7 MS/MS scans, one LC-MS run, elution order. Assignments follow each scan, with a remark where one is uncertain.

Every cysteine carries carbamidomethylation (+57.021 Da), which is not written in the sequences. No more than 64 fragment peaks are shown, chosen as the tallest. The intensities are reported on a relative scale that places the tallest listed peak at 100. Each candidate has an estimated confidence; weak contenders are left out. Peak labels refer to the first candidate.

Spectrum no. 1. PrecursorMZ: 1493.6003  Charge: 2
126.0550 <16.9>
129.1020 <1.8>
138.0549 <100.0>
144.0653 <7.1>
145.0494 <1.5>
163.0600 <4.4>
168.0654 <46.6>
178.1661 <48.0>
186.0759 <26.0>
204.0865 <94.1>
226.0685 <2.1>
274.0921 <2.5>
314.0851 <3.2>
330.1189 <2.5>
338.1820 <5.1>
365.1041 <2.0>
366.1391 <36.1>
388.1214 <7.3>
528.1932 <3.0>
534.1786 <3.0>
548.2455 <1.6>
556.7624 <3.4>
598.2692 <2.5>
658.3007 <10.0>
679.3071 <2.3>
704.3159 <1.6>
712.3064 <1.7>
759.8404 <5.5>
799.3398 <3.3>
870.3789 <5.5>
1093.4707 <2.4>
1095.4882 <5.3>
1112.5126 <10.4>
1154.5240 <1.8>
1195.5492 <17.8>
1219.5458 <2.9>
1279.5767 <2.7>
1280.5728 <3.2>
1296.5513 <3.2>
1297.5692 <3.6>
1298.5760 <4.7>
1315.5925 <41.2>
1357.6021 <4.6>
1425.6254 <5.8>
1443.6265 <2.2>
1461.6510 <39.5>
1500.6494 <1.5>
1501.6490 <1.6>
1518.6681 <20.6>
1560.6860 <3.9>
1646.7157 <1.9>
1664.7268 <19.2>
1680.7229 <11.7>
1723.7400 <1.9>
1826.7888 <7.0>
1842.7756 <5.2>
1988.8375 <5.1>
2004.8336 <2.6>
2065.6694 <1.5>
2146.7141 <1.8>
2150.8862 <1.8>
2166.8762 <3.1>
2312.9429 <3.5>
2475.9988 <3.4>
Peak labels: {"HexNAc fragment oxonium": 138.0549, "HexNAc fragment oxonium": 144.0653, "HexNAc-2H2O oxonium": 168.0654, "HexNAc-H2O oxonium": 186.0759, "HexNAc oxonium": 204.0865, "y2": 338.1820, "HexHexNAc oxonium": 366.1391, "Hex2HexNAc oxonium": 528.1932, "Y0 2+": 556.7624, "y4": 598.2692, "Y1 2+": 658.3007, "y5": 712.3064, "Y2 2+": 759.8404, "y6": 799.3398, "y7": 870.3789, "Y0": 1112.5126, "Y1": 1315.5925, "Y1+Fuc": 1461.6510, "Y2": 1518.6681, "Y2+Fuc": 1664.7268, "Y3": 1680.7229, "Y4": 1842.7756, "Y5": 2004.8336}
Candidate peptides:
1) KNASNMEYR, glycosylated (about 1874 Da of glycan, composition uncertain) (90%)
Precursor neutral mass: 2985.186 Da

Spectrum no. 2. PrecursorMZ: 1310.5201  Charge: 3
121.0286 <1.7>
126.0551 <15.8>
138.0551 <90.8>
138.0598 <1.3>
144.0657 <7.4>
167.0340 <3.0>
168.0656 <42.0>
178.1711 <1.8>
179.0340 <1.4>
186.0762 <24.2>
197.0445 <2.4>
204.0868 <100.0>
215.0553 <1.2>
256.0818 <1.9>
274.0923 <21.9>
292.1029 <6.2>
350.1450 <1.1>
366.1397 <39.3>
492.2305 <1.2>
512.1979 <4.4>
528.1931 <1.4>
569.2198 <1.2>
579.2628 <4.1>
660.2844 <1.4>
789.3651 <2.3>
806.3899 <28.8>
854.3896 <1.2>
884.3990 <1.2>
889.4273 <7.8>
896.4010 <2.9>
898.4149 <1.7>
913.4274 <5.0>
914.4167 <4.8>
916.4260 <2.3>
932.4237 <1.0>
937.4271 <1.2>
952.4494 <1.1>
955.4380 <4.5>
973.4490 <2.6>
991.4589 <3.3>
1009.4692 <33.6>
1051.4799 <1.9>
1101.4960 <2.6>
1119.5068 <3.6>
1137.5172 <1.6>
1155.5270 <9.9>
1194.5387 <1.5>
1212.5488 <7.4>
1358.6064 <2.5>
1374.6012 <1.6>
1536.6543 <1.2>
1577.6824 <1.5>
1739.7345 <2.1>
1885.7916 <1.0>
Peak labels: {"HexNAc fragment oxonium": 138.0551, "HexNAc fragment oxonium": 144.0657, "HexNAc-2H2O oxonium": 168.0656, "HexNAc-H2O oxonium": 186.0762, "HexNAc oxonium": 204.0868, "NeuAc-H2O oxonium": 274.0923, "NeuAc oxonium": 292.1029, "HexHexNAc oxonium": 366.1397, "y4": 492.2305, "HexHexNAcFuc oxonium": 512.1979, "Hex2HexNAc oxonium": 528.1931, "y5": 579.2628, "b6": 660.2844, "Y0": 806.3899, "Y1": 1009.4692, "Y1+Fuc": 1155.5270, "Y2": 1212.5488, "Y2+Fuc": 1358.6064, "Y3": 1374.6012, "Y4": 1536.6543}
Candidate peptides:
1) NISSEEK plus an N-glycan near 3123 Da; its composition is open (90%)
Precursor neutral mass: 3928.538 Da

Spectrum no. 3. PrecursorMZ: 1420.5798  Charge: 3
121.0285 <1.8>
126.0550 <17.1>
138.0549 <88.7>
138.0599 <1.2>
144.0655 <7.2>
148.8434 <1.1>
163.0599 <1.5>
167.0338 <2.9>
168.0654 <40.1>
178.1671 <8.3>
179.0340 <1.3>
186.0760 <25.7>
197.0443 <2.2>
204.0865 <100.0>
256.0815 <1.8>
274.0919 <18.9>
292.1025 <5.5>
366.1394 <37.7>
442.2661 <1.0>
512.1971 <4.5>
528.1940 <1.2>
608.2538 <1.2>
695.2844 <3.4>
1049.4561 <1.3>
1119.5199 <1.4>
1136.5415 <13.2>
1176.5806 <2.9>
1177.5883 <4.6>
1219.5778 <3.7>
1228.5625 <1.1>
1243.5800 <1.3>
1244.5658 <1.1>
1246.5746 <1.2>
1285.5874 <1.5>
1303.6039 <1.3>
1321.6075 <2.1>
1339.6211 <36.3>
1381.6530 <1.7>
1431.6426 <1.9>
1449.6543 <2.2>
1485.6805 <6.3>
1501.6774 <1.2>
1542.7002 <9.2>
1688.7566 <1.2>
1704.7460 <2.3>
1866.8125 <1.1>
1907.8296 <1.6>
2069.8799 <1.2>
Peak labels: {"HexNAc fragment oxonium": 138.0549, "HexNAc fragment oxonium": 144.0655, "HexNAc-2H2O oxonium": 168.0654, "HexNAc-H2O oxonium": 186.0760, "HexNAc oxonium": 204.0865, "NeuAc-H2O oxonium": 274.0919, "NeuAc oxonium": 292.1025, "HexHexNAc oxonium": 366.1394, "b4": 442.2661, "HexHexNAcFuc oxonium": 512.1971, "Hex2HexNAc oxonium": 528.1940, "y6": 608.2538, "y7": 695.2844, "Y0": 1136.5415, "Y1": 1339.6211, "Y1+Fuc": 1485.6805, "Y2": 1542.7002, "Y2+Fuc": 1688.7566, "Y3": 1704.7460, "Y4": 1866.8125}
Candidate peptides:
1) ITNISSDDSGK, glycosylated (about 3123 Da of glycan, composition uncertain) (90%)
Precursor neutral mass: 4258.718 Da

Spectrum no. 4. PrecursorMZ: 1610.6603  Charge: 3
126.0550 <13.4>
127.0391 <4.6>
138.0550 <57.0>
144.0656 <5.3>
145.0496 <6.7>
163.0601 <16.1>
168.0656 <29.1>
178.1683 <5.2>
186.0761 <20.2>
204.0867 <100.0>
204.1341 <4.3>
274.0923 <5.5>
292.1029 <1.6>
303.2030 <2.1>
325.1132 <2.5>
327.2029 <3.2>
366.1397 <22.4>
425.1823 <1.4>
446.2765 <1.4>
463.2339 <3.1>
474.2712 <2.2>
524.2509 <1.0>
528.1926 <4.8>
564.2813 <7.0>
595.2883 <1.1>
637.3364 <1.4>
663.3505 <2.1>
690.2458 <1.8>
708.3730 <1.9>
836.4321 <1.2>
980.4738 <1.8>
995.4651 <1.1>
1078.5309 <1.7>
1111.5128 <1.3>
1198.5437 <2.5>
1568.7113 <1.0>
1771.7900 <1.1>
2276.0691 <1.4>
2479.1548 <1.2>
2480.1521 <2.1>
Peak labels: {"HexNAc fragment oxonium": 138.0550, "HexNAc fragment oxonium": 144.0656, "HexNAc-2H2O oxonium": 168.0656, "HexNAc-H2O oxonium": 186.0761, "HexNAc oxonium": 204.0867, "y2": 204.1341, "NeuAc-H2O oxonium": 274.0923, "NeuAc oxonium": 292.1029, "y3": 303.2030, "b3": 327.2029, "HexHexNAc oxonium": 366.1397, "internal NFY": 425.1823, "a4": 446.2765, "y4": 463.2339, "b4": 474.2712, "Hex2HexNAc oxonium": 528.1926, "y5": 564.2813, "b5": 637.3364, "y6": 663.3505, "b6": 708.3730, "b8": 836.4321, "y9": 995.4651, "b10": 1078.5309, "Y1": 2276.0691, "Y2": 2479.1548, "Y2 13C": 2480.1521}
Candidate peptides:
1) VINFYAGANQSMNVTCVGK, glycosylated (about 2757 Da of glycan, composition uncertain) (90%)
Precursor neutral mass: 4828.959 Da

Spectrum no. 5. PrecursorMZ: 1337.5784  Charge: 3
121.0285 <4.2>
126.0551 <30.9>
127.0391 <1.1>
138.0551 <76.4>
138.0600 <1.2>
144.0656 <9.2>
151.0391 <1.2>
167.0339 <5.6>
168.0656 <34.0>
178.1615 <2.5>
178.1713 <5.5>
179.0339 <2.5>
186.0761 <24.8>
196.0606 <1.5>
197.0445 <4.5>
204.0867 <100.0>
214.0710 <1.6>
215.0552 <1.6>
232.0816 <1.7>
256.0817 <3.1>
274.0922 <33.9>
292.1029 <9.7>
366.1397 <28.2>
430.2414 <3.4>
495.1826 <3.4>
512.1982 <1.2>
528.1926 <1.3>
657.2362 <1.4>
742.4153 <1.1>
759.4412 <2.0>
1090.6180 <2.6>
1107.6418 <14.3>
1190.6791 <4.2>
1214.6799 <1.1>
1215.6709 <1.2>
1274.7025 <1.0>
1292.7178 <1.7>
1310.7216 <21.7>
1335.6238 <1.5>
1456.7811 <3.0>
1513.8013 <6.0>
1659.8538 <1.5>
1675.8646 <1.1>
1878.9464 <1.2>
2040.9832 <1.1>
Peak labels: none
Candidate peptides: not identified
Precursor neutral mass: 4009.713 Da

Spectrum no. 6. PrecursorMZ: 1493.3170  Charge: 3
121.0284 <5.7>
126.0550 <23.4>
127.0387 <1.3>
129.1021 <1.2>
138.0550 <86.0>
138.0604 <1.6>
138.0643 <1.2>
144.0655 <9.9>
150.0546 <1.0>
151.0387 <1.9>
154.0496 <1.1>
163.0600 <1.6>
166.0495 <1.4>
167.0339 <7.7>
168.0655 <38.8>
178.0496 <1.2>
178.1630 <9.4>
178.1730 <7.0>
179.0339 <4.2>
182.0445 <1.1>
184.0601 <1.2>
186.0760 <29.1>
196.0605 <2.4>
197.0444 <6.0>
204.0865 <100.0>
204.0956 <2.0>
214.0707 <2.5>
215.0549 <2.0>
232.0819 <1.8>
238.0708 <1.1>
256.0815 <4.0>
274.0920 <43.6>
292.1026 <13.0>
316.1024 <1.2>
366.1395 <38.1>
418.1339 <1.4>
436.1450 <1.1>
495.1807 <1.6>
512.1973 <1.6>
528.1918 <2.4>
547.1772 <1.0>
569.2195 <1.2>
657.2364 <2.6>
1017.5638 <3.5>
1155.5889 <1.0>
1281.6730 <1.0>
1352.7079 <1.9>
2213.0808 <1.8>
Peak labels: none
Candidate peptides: not identified
Precursor neutral mass: 4476.929 Da

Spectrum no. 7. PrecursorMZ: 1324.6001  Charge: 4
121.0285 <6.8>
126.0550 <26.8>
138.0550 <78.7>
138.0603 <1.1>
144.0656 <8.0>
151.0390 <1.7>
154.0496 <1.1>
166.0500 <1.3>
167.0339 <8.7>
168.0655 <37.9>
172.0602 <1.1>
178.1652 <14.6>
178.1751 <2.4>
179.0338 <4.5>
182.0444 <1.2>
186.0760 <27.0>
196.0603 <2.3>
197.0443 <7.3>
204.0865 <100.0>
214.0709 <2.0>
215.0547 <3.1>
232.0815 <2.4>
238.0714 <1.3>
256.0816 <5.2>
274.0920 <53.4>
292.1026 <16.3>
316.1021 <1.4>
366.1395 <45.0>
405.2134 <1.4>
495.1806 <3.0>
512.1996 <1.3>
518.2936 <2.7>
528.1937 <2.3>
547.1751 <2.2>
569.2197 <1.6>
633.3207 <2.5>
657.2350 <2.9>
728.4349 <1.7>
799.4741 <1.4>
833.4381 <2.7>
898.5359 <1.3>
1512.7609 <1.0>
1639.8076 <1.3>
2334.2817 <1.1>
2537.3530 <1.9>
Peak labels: {"HexNAc fragment oxonium": 138.0550, "HexNAc fragment oxonium": 144.0656, "HexNAc-2H2O oxonium": 168.0655, "HexNAc-H2O oxonium": 186.0760, "HexNAc oxonium": 204.0865, "NeuAc-H2O oxonium": 274.0920, "NeuAc oxonium": 292.1026, "HexHexNAc oxonium": 366.1395, "b3": 405.2134, "HexHexNAcFuc oxonium": 512.1996, "y4": 518.2936, "Hex2HexNAc oxonium": 528.1937, "y5": 633.3207, "HexHexNAcNeuAc oxonium": 657.2350, "b6": 728.4349, "b7": 799.4741, "y7": 833.4381, "b8": 898.5359, "Y0": 2334.2817, "Y1": 2537.3530}
Candidate peptides:
1) YLQPLLAVQFTN[Glycan:HexNAc7Hex5Fuc1NeuAc2]LTVDTEIR isolated at M+1 (90%)
Chemical formula: C221H357N35O112 | Cleavages seen: 7 of 19 | Precursor neutral mass: 5294.371 Da (M+1 peak) | Residues the ladder does not order: Y1-Q3, P4-L6, Q9-L13, T14-V15, T17-R20

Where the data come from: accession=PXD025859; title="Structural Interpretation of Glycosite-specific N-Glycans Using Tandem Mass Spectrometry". Conditions of this sample: organism: Mus musculus; material: brain; treatment: untreated; extract: C18 desalting, MAX then HILIC glycopeptide enrichment. Digested with trypsin. Acquisition: HCD on Orbitrap Fusion Lumos.